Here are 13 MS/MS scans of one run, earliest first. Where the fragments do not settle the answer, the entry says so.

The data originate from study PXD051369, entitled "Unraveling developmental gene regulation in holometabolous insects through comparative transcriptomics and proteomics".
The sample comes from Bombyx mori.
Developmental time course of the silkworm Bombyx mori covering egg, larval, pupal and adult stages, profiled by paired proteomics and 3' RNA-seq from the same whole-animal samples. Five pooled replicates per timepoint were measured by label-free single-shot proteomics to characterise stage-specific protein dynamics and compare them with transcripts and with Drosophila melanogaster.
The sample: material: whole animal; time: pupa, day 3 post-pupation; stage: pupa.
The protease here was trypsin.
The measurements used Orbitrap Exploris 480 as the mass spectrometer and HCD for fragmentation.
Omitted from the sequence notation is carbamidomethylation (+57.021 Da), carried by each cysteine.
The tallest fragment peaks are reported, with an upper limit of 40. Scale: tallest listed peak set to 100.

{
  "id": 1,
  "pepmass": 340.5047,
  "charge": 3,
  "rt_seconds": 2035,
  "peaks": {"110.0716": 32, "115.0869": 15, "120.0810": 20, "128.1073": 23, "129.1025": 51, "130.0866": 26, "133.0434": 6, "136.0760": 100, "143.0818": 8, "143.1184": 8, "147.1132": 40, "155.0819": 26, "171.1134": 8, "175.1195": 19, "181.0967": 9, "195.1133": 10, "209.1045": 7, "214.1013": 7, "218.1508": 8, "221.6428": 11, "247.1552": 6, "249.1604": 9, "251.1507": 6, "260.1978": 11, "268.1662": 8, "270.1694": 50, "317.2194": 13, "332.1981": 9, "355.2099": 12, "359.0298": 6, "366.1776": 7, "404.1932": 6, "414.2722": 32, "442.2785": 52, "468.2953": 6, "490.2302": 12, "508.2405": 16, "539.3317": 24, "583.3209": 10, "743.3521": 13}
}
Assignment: LYCDIHAK (confident)
Annotated peaks: y1 +K at 147.11, y2 +A at 218.15, y3 +H at 355.21, y4 +I at 468.30, y5 +D at 583.32, y5 3+ at 195.11, y6 +C at 743.35, y1-H2O at 129.10, y1-NH3 at 130.09, a2 at 249.16, int. DIH at 366.18, immonium H at 110.07, immonium C(cam) at 133.04, immonium Y at 136.08

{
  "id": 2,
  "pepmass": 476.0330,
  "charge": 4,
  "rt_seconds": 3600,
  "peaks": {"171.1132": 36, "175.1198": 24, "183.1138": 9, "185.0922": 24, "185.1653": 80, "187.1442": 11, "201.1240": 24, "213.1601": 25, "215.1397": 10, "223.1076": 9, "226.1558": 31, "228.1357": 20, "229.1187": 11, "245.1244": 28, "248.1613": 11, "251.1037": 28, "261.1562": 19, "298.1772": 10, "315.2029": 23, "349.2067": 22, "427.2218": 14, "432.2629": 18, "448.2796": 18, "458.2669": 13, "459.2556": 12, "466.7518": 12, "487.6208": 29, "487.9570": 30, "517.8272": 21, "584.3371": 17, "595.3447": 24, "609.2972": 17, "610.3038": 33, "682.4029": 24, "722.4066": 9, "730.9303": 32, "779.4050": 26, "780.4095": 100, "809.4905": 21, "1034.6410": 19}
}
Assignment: LVLDPSLEPKPKPATPAK (probable)
Annotated peaks: y3 +PAK at 315.20, y6 +PAT at 584.34, y8 +PK at 809.49, y10 +PK at 1034.64, y10 2+ at 517.83, y13 2+ +SLE at 682.40, y14 2+ +P at 730.93, y14 3+ at 487.62, b2 +LV at 213.16, b11 2+ at 595.34, y2-NH3 at 201.12, y3-NH3 at 298.18, y14-NH3 2+ at 722.41, a2 at 185.17, int. PSLE at 427.22, y14 3+ iso1 at 487.96

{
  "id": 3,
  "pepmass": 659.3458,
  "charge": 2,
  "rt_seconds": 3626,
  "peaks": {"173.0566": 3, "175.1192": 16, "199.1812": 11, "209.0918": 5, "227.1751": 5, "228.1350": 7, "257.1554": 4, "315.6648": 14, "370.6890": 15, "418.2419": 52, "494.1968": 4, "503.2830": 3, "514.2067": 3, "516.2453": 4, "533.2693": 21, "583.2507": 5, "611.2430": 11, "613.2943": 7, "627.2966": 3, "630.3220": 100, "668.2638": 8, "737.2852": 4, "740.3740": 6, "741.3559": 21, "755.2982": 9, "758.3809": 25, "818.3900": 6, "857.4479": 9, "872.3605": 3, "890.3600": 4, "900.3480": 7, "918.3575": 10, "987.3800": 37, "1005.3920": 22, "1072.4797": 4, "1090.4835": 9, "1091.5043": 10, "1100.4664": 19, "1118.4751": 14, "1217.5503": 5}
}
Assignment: ILSSVGIEADGEK (possible)
Annotated peaks: y8 at 818.39, y11 +SSV at 1091.50, b2 +IL at 227.18, a2 at 199.18
Apparently also in the isolation window: DGDSVHGSYSLVQPDGSVR, charge 3, m/z 658.98; its peaks: b2 at 173.06, y1 at 175.12, y4 at 418.24, y5 at 533.27, b6 at 611.24, y6 at 630.32, b7 at 668.26, b8 at 755.30, y7 at 758.38, y8 at 857.45, b9 at 918.36, b10 at 1005.39, b11 at 1118.48, b12 at 1217.55

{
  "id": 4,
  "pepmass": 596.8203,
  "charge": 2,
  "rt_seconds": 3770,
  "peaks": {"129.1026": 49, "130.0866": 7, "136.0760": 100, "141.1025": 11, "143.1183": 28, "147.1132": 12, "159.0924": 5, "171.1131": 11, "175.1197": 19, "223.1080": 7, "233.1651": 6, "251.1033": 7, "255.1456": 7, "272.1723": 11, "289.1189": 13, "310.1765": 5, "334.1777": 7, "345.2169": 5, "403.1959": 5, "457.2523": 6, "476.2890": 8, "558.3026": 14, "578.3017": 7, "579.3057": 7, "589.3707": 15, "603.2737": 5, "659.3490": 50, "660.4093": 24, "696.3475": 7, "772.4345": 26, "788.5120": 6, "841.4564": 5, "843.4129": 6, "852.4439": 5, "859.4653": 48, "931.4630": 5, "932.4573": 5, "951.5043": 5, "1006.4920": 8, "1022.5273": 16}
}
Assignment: GLYSLTTNAPR (confident)
Annotated peaks: y1 +R at 175.12, y2 +P at 272.17, y4 +NA at 457.25, y5 +T at 558.30, y6 +T at 659.35, y7 +L at 772.43, y8 +S at 859.47, y9 +Y at 1022.53, b2 +GL at 171.11, b3 +Y at 334.18, y2-NH3 at 255.15, y8-H2O at 841.46, b4-H2O at 403.20, a2 at 143.12, int. YS-CO at 223.11, int. YS at 251.10, immonium Y at 136.08

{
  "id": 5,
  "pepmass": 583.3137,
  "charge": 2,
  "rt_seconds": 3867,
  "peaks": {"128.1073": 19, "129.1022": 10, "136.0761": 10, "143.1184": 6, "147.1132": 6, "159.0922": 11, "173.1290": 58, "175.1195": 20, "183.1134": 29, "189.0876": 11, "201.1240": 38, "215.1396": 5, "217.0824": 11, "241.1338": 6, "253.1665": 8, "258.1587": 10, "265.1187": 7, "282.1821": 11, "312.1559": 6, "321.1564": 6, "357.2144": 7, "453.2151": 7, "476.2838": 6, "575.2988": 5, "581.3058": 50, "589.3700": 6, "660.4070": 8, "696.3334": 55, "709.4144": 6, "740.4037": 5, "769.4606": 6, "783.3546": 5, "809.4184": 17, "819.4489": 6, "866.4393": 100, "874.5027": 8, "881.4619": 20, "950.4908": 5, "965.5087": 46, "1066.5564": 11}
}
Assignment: VTVGIDGSVYR (confident)
Annotated peaks: y1 +R at 175.12, y5 at 581.31, y6 +D at 696.33, y7 +I at 809.42, y8 +G at 866.44, y9 +V at 965.51, y10 +T at 1066.56, b2 +VT at 201.12, b4 +VG at 357.21, y2-NH3 at 321.16, b2-H2O at 183.11, b3-H2O at 282.18, a2 at 173.13, immonium Y at 136.08

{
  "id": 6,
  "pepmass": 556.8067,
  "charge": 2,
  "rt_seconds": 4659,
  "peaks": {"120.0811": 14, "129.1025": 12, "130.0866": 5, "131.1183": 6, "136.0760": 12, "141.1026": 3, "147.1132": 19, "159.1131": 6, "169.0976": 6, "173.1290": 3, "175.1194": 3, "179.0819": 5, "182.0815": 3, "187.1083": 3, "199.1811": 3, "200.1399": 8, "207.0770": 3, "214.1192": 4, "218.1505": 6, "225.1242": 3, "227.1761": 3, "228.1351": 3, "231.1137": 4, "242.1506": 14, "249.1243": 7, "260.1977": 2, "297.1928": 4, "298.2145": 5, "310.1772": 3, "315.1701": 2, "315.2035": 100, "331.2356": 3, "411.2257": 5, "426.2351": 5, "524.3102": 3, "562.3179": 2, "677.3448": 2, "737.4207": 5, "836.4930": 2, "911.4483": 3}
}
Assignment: EFVNVITYK (probable)
Annotated peaks: y1 +K at 147.11, y2 +Y at 310.18, y3 +T at 411.23, y4 +I at 524.31, y6 +NV at 737.42, y7 +V at 836.49, y1-H2O at 129.10, y1-NH3 at 130.09, a2 at 249.12, immonium F at 120.08, immonium Y at 136.08

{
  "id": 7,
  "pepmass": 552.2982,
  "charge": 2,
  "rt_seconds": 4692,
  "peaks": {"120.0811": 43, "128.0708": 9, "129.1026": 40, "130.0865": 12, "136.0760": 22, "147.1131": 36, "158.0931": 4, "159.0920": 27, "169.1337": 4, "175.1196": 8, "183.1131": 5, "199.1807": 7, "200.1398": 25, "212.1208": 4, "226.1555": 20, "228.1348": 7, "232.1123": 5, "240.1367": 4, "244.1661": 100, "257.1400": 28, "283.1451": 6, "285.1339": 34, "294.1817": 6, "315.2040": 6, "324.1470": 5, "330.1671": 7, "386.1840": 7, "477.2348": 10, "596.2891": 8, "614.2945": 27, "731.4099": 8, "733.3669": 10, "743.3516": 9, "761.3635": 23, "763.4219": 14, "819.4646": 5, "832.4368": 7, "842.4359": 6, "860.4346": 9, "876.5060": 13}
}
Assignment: HFTIDFVPK (confident)
Annotated peaks: y1 +K at 147.11, y2 +P at 244.17, y7 at 819.46, b2 +HF at 285.13, b3 +T at 386.18, b5 +ID at 614.29, b6 +F at 761.36, b7 +V at 860.43, y1-H2O at 129.10, y1-NH3 at 130.09, y2-H2O at 226.16, b5-H2O at 596.29, b6-H2O at 743.35, a2 at 257.14, a6 at 733.37, a7 at 832.44, int. TID at 330.17, int. FTID at 477.23, immonium F at 120.08

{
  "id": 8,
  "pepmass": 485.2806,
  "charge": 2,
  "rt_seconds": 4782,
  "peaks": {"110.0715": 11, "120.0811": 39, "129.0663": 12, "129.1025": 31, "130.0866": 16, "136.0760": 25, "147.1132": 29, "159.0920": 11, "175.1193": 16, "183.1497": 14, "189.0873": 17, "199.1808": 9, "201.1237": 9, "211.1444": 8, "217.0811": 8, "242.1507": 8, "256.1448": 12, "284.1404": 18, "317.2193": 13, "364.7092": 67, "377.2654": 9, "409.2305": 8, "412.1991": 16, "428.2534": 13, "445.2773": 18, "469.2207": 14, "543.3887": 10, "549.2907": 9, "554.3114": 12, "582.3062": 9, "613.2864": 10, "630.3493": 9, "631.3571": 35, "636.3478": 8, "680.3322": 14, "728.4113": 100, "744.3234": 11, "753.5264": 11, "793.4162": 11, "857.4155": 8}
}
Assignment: GALPWQGLK (confident)
Annotated peaks: y1 +K at 147.11, y3 +GL at 317.22, y4 +Q at 445.28, y5 +W at 631.36, y6 +P at 728.41, y6 2+ at 364.71, b2 +GA at 129.07, b3 +L at 242.15, y1-H2O at 129.10, y1-NH3 at 130.09, y4-NH3 at 428.25, int. LP-CO at 183.15, int. LP at 211.14, int. PW-CO at 256.14, int. PW at 284.14, int. PWQ at 412.20, int. PWQG at 469.22, int. PWQGL at 582.31, immonium W at 159.09

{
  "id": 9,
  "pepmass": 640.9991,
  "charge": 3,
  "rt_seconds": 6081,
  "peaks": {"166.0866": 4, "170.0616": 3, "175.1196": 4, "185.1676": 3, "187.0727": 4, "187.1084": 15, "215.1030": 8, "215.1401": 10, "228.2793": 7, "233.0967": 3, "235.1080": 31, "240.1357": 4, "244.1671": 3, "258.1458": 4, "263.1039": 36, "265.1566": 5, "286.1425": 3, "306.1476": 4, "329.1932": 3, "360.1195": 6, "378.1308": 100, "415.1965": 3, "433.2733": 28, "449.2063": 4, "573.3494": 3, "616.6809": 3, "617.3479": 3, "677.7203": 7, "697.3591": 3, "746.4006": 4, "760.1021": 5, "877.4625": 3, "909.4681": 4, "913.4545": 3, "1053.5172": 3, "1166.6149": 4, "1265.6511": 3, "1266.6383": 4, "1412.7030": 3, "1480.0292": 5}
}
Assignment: LEGDKLEQVYEELVEK (probable)
Annotated peaks: y5 at 617.35, y6 +E at 746.40, y7 +Y at 909.47, y10 +EQV at 1265.65, b8 at 913.45, y2-H2O at 258.15, a2 at 215.14

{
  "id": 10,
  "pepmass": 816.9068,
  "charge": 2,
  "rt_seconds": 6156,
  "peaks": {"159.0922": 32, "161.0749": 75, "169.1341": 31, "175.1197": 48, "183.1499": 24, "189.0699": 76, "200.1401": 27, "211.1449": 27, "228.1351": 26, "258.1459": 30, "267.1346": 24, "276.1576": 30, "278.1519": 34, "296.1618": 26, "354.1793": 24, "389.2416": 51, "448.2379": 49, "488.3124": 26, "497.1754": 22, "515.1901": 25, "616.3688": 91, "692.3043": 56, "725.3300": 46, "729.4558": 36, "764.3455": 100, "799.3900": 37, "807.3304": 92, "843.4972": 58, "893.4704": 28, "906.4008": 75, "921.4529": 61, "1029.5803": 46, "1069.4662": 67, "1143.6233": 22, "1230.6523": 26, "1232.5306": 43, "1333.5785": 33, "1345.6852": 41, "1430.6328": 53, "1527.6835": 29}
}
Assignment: GMVDSNWNIGAVLEK (confident)
Annotated peaks: y2 +EK at 276.16, y3 +L at 389.24, y4 +V at 488.31, y6 +GA at 616.37, y7 +I at 729.46, y8 +N at 843.50, y9 +W at 1029.58, y10 +N at 1143.62, y11 +S at 1230.65, y12 +D at 1345.69, b2 +GM at 189.07, y2-H2O at 258.15, a2 at 161.07, int. GAV at 228.14, immonium W at 159.09
Apparently also in the isolation window: EGPACPLPVPPTYYVDEDCLR, charge 3, m/z 816.71; its peaks: y1 at 175.12, y3 at 448.24, y5 at 692.30, b7 at 725.33, y6 at 807.33, y7 at 906.40, b9 at 921.45, y8 at 1069.47, y9 at 1232.53, y10 at 1333.58, y11 at 1430.63, y12 at 1527.68

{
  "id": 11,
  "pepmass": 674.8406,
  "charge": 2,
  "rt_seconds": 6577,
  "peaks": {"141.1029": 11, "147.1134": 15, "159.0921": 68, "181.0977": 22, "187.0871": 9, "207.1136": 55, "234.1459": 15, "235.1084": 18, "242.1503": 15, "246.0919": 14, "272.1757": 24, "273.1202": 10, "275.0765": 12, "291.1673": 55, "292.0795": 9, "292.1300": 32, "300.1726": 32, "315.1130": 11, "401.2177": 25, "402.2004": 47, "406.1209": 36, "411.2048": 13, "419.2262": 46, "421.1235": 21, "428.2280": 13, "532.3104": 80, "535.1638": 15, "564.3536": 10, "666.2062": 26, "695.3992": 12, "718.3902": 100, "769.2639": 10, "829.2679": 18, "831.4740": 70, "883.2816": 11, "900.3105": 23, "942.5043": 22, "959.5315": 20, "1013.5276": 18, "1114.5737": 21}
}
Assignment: SFTGNFMYLLR (probable)
Annotated peaks: y4 at 564.35, y5 +M at 695.40, y8 +GNF at 1013.53, y9 +T at 1114.57, b2 +SF at 235.11, a2 at 207.11
Apparently also in the isolation window: MNCMEYAYQLWLQGSK, charge 3, m/z 674.64; its peaks: y1 at 147.11, y2 at 234.15, b2 at 246.09, y3 at 291.17, b3 at 406.12, y4 at 419.23, y5 at 532.31, b5 at 666.21, y6 at 718.39, b6 at 829.27, y7 at 831.47, b7 at 900.31, y8 at 959.53

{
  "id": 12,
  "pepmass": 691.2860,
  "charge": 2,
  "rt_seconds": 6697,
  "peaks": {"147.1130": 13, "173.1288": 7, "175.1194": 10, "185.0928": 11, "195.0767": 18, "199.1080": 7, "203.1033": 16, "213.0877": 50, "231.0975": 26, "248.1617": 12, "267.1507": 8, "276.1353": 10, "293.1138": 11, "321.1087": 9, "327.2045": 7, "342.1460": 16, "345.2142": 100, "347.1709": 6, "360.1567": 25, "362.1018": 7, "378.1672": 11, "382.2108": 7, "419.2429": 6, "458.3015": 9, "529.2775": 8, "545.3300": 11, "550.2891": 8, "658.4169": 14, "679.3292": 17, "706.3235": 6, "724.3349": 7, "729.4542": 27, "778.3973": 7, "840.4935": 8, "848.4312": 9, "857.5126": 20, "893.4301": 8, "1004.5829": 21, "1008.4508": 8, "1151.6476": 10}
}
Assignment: (-17.03)-QMMDDVEMMIR (probable)
Annotated peaks: y1 +R at 175.12, y3 +MI at 419.24, y4 +M at 550.29, y5 +E at 679.33, y6 +V at 778.40, y7 +D at 893.43, y8 +D at 1008.45

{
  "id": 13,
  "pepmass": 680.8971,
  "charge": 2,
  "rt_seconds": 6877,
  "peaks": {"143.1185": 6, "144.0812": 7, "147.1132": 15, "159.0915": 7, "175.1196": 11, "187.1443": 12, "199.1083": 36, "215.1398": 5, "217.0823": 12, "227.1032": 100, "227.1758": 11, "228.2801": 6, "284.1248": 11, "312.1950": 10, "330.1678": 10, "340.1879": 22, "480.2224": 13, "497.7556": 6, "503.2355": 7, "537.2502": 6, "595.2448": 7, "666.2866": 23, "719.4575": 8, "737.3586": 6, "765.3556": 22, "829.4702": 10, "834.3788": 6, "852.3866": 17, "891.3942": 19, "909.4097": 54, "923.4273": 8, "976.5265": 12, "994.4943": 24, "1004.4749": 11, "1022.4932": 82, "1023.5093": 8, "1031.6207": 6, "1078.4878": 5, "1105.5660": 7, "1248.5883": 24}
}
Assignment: TDLAQIFQALLK (probable)
Annotated peaks: y1 +K at 147.11, y6 at 719.46, y9 +AQI at 1031.62, b2 +TD at 217.08, b3 +L at 330.17